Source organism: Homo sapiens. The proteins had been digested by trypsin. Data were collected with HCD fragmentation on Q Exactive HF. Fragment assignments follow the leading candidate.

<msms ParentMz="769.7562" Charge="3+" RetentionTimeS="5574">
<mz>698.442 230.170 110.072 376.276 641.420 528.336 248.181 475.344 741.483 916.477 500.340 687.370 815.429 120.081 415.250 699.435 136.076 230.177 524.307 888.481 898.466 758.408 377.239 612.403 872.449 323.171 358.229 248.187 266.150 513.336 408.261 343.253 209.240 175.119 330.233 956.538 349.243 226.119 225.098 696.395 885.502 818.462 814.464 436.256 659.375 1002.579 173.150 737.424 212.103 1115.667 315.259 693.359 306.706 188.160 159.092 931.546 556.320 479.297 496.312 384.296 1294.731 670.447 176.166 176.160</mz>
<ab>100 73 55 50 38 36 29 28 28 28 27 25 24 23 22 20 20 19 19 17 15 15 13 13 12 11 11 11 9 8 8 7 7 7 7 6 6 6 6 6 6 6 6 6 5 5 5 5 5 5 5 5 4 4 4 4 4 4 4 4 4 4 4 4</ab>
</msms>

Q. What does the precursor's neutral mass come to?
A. Neutral mass: 2306.247 Da; formula: (m/z − 1.00728) × 3.

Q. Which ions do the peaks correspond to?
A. y1 376.28, y2 475.34, y3 612.40, y3^2 306.71, y4 699.44, y5 814.46, y6 885.50, y7 956.54, y11 1294.73, y12^2 696.40, b1 377.24, b2 524.31, b3 687.37, b4 758.41, b5 815.43, b6 916.48, b6-18 898.47, a1 349.24, a2 496.31, a3 659.38, a6 888.48, int SH 225.10, int PAG 226.12, int PPA 266.15, int PPAG 323.17, int PPAGL 436.26, immonium H 110.07, immonium F 120.08, immonium Y 136.08, whole tag 230.17

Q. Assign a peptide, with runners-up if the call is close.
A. [TMT6plex]-FFYAGTPPAGLAADSHVK[TMT6plex] (0.99)

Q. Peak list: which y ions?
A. y1, y2, y3, y4, y5, y6, y7, y11 and y12.

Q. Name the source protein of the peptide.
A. Endonuclease domain-containing 1 protein (ENDOD1, O94919), residues 37 to 54.

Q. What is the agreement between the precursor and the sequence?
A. Since the calculated m/z is 769.7561, the error works out to +0.1 ppm.

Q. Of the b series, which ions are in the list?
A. b1, b2, b3, b4, b5 and b6.